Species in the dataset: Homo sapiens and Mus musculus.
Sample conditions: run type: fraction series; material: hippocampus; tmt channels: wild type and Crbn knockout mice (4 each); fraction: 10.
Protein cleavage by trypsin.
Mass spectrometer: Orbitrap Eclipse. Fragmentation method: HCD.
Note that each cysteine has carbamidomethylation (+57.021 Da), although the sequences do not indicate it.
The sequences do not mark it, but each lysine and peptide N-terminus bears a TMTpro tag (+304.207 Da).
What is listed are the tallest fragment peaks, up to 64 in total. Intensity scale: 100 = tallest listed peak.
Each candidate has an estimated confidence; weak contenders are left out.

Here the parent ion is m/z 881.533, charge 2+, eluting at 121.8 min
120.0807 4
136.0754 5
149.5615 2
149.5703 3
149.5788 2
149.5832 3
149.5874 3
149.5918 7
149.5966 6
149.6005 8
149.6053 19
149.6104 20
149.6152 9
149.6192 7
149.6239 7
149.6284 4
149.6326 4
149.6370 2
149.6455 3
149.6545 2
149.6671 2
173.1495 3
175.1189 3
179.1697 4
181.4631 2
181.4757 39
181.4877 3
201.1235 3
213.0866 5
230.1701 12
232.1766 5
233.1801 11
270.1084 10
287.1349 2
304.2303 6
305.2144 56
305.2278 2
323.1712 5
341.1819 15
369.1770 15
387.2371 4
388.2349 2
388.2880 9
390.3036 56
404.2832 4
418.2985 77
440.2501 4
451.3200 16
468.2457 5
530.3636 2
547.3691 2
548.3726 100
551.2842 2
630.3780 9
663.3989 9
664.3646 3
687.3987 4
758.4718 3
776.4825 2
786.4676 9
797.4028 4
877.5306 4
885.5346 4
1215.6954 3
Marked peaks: {"int VT": 201.1235, "int PD": 213.0866, "int PDG": 270.1084, "cleaved tag": 305.2144, "int PDGV": 369.1770, "a1": 390.3036, "b1": 418.2985, "y1": 451.3200, "int PDGVV": 468.2457, "y2-H2O": 530.3636, "y2": 548.3726, "b3": 630.3780, "y3": 663.3989, "b4": 687.3987, "y4-H2O": 758.4718, "y4": 776.4825, "b5": 786.4676, "y5": 877.5306, "b6": 885.5346}
Best hit: IPDGVVTLDPK, 99%
Modifications: only the fixed ones
Explained intensity: 59%
Backbone bonds with an ion: 9 of 10
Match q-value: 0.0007
Protein match: Calsyntenin-1 (Clstn1, Q9EPL2)
Position in protein: 373-383
Order taken from the database: P2-D3